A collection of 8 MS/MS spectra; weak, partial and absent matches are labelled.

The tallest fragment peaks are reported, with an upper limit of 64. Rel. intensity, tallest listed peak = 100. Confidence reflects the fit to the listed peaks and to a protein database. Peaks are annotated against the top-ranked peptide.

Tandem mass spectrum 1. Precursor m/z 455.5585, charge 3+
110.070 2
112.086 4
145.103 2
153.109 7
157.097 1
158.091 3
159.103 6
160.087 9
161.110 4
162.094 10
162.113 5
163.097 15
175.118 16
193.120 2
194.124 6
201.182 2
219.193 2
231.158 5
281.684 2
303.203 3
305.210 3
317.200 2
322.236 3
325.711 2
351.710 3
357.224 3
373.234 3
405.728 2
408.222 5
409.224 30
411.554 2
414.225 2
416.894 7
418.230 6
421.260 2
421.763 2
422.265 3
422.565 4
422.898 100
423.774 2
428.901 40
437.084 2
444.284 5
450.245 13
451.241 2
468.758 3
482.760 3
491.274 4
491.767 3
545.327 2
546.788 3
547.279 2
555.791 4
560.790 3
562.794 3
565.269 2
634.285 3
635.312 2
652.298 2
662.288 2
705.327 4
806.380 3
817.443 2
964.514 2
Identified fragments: y1 (175.118), y3 (450.245), y4 (565.269), b1(2+) (231.158), b2(2+) (281.684), b3(2+) (317.200), y1-NH3 (158.091), y5-H3PO4 (634.285), y6-H3PO4 (705.327), y7-H3PO4 (806.380), b2-NH3 (545.327), b4-H3PO4(2+) (351.710), b5-H3PO4 (817.443), b5-H3PO4(2+) (409.224), b6-H3PO4 (964.514), b6-H3PO4(2+) (482.760), b7-H3PO4(2+) (546.788), precursor-H3PO4(3+) (422.898), imm R-NH3 (112.086), cleaved tag (305.210), y3 13C (451.241)
Possible identities: {"[+304.2054]-RTAS[+79.9663]DFQR": 0.98}
Intensity explained: 51%; Residues whose order the peaks leave open: F6-Q7

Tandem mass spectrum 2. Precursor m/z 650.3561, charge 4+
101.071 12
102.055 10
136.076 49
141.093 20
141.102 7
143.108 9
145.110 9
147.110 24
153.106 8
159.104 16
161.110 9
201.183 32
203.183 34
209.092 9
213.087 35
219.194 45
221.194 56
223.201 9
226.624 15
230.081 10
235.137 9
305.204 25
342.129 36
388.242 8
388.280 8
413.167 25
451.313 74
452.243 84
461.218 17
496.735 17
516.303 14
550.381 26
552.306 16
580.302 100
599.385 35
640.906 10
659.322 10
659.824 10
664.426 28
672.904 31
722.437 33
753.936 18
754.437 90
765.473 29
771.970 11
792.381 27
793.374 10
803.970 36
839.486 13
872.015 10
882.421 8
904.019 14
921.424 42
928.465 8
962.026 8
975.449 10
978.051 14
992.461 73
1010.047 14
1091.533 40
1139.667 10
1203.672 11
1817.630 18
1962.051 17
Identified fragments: y1 (451.313), y2 (550.381), y3 (664.426), y4 (765.473), y5(2+) (599.385), y6(2+) (672.904), y7(2+) (754.437), y8(2+) (803.970), y9(2+) (839.486), y10(2+) (904.019), y12(2+) (1010.047), b1 (452.243), b2 (580.302), b4 (792.381), b5 (921.424), b6 (992.461), b7 (1091.533), y6-CH4SO(2+) (640.906), y7-CH4SO(2+) (722.437), y8-CH4SO(2+) (771.970), y10-CH4SO(2+) (872.015), y12-CH4SO(2+) (978.051), b2-CH4SO (516.303), b6-CH4SO (928.465), a2 (552.306), int(PD) (213.087), int(PDE) (342.129), int(PDEA) (413.167), imm Q (101.071), imm E (102.055), imm Y (136.076), b4 13C (793.374)
Possible identities: {"[+304.2054]-M[+15.9949]QPDEAVYM[+15.9949]K[+304.2054]TNVK[+304.2054]": 0.99}
Intensity explained: 67%; Residues whose order the peaks leave open: P3-D4

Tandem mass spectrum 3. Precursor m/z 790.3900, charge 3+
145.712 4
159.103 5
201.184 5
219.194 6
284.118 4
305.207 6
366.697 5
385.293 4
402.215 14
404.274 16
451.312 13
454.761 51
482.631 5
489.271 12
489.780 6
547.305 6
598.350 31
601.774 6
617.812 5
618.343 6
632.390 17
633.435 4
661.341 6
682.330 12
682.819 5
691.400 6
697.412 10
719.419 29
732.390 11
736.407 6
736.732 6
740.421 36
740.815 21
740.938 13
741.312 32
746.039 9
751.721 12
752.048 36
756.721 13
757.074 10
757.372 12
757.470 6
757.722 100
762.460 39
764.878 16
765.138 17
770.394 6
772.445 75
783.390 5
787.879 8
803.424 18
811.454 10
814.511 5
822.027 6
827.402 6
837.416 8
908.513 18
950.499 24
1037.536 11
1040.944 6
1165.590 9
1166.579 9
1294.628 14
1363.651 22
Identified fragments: y1 (451.312), y2 (598.350), y3 (697.412), y4 (811.454), y5 (908.513), y5(2+) (454.761), y10(2+) (783.390), b2 (547.305), b3 (618.343), b4 (732.390), b5 (803.424), b6 (950.499), b7 (1037.536), b8 (1165.590), y6-H3PO4(2+) (489.271), precursor-H3PO4(3+) (757.372), cleaved tag (305.207), y6-H3PO4(2+) 13C (489.780), b8 13C (1166.579)
Possible identities: {"[+304.2054]-NQANAFSQQS[+79.9663]PNVM[+15.9949]K[+304.2054] at M+1": 0.60, "[+304.2054]-NQANAFSQQ[+0.9840]S[+79.9663]PNVM[+15.9949]K[+304.2054]": 0.25, "[+304.2054]-NQANAFSQ[+0.9840]QS[+79.9663]PNVM[+15.9949]K[+304.2054]": 0.15}

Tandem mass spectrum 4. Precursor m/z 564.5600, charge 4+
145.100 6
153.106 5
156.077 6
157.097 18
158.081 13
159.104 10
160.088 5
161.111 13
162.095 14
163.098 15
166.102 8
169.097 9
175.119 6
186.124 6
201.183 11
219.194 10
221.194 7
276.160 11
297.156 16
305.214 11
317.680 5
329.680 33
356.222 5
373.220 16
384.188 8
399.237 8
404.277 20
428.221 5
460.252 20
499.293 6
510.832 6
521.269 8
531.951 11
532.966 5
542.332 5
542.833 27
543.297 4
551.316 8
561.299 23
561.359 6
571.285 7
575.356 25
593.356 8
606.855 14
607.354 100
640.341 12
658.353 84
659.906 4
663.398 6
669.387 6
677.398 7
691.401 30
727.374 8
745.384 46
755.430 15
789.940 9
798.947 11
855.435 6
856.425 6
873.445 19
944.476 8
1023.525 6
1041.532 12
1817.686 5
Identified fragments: y1 (175.119), y3 (373.220), y4 (460.252), y5 (561.299), y6 (658.353), y6(2+) (329.680), y7 (745.384), y8 (873.445), y9 (944.476), y10 (1041.532), y10(2+) (521.269), b1 (404.277), b2 (551.316), b4(2+) (542.833), b5(2+) (607.354), b7(2+) (691.401), b8(2+) (755.430), b9(2+) (798.947), y6-H2O (640.341), y7-H2O (727.374), y8-H2O (855.435), y8-NH3 (856.425), y8-H2O(2+) (428.221), y10-H2O (1023.525), b9-H2O(2+) (789.940), int(PA) (169.097), int(PAQ) (297.156), int(PAQS) (384.188), int(TK[+304.2054]E) (663.398), cleaved tag (305.214)
Possible identities: {"[+304.2054]-VM[+15.9949]TK[+304.2054]EPAQSPTSPTR at M+1": 0.99}
Intensity explained: 67%; Residues whose order the peaks leave open: T3-K4, P13-T14

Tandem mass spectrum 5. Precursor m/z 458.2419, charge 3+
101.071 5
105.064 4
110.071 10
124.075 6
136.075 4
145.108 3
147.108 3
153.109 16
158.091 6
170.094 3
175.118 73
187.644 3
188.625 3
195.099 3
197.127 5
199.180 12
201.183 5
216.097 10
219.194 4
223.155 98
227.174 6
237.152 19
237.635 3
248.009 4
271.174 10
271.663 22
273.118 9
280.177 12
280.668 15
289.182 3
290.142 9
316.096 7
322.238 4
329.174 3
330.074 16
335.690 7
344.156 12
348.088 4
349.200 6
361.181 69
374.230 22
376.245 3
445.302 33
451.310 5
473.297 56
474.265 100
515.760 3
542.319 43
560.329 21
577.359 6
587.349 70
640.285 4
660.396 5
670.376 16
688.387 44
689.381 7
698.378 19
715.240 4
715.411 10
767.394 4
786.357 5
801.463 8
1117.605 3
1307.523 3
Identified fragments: y1 (175.118), y2 (290.142), y3 (361.181), y4 (474.265), y4(2+) (237.635), y5 (587.349), y6 (715.411), b4 (786.357), y1-NH3 (158.091), y2-NH3 (273.118), y3-NH3 (344.156), y6-NH3 (698.378), y6-H2O(2+) (349.200), b2-H3PO4 (473.297), b3-H3PO4 (560.329), b4-H3PO4 (688.387), int(LI-CO) (199.180), int(SQ) (216.097), int(LI) (227.174), imm Q (101.071), b4-H3PO4 13C (689.381)
Possible identities: {"[+304.2054]-S[+79.9663]VSQLIADR": 0.99}
Intensity explained: 54%; Residues whose order the peaks leave open: S1-S3

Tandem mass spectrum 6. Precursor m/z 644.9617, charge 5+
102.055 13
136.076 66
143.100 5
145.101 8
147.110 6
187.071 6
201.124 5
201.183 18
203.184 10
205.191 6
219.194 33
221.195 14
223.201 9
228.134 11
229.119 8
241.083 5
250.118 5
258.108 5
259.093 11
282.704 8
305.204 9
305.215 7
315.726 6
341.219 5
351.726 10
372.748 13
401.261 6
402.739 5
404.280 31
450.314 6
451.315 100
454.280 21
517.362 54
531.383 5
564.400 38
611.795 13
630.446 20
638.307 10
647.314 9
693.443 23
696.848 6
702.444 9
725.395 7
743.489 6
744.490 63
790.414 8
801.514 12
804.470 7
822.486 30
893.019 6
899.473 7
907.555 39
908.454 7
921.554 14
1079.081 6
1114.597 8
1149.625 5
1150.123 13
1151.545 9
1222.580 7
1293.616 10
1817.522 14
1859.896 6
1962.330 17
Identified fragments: y1 (451.315), y2 (564.400), y2(2+) (282.704), y3 (693.443), y4 (822.486), y5 (921.554), b1 (404.280), b2 (517.362), b3 (630.446), b4 (744.490), b5 (907.555), b11(2+) (893.019), b15(2+) (1079.081), b16(2+) (1114.597), b17(2+) (1150.123), y4-H2O (804.470), y4-H2O(2+) (402.739), int(EG) (187.071), int(VE-CO) (201.124), int(IN) (228.134), int(VE) (229.119), int(EE-H2O) (241.083), int(EGA) (258.108), int(EE) (259.093), int(IIN) (341.219), imm E (102.055), imm Y (136.076), cleaved tag (305.215)
Possible identities: {"[+304.2054]-VIINYVSDGSK[+304.2054]EGADAAVEEIK[+304.2054] at M+1": 0.99}
Intensity explained: 63%; Residues whose order the peaks leave open: V6-K11, E12-D15

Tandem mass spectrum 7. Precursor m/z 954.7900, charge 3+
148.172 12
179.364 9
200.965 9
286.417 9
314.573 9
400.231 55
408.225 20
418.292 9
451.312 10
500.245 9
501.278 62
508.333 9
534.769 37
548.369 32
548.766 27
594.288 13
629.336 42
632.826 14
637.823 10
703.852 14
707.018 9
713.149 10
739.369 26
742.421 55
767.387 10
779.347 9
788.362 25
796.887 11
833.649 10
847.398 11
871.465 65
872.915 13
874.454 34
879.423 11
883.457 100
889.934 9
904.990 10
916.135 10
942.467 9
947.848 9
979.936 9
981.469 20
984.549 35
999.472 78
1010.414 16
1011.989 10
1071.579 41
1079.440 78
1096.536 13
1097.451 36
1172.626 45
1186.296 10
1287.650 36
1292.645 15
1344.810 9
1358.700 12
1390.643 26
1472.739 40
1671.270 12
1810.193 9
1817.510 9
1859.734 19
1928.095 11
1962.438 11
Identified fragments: y3 (400.231), y4 (501.278), y5 (629.336), y6 (742.421), y7 (871.465), y8 (984.549), y9 (1071.579), y10 (1172.626), y11 (1287.650), y12 (1358.700), y13 (1472.739), y16(2+) (883.457), b1 (418.292), b5 (1010.414), b6 (1097.451), y16-H2O(2+) (874.454), b6-H3PO4 (999.472), b6-H2O (1079.440), b7-H3PO4 (1096.536), b9-H3PO4 (1292.645), int(PPVN) (408.225), int(PPVNAD) (594.288)
Possible identities: {"[+304.2054]-IM[+15.9949]S[+79.9663]DYSPPVNADTSLELQTPQR": 0.98}
Intensity explained: 62%; Residues whose order the peaks leave open: M2-Y5, P7-V9, P20-R22

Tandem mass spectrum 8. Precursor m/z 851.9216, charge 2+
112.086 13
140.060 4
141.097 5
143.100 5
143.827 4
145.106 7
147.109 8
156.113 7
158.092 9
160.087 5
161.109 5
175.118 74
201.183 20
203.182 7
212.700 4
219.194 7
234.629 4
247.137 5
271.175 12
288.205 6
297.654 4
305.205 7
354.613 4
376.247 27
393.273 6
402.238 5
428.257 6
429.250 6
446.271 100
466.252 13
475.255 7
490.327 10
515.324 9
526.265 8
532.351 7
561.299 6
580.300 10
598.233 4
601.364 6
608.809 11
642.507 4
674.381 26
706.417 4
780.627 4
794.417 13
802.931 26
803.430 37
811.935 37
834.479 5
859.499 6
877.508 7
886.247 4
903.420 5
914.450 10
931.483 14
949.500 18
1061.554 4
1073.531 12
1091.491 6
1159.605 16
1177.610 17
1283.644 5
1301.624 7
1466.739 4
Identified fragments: y1 (175.118), y2 (288.205), y4 (446.271), y5 (561.299), y6 (674.381), b1 (376.247), b2 (532.351), b5 (914.450), y1-NH3 (158.092), y2-NH3 (271.175), y4-H2O (428.257), y4-NH3 (429.250), y10-H3PO4 (1073.531), b2-NH3 (515.324), b3-H3PO4 (601.364), b6-H3PO4 (931.483), b6-H3PO4(2+) (466.252), b8-H3PO4 (1159.605), b8-H3PO4(2+) (580.300), b9-H3PO4(2+) (608.809), precursor-H3PO4(2+) (802.931), imm R-NH3 (112.086), precursor-H3PO4(2+) 13C (803.430)
Possible identities: {"[+304.2054]-ARS[+79.9663]TNDLDGTLR": 0.80, "[+304.2054]-ARST[+79.9663]NDLDGTLR": 0.20}

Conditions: The sample material stems from Phaeodactylum tricornutum. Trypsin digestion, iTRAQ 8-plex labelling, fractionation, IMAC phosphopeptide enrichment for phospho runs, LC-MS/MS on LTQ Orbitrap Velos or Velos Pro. The instrument in this experiment was LTQ Orbitrap Velos.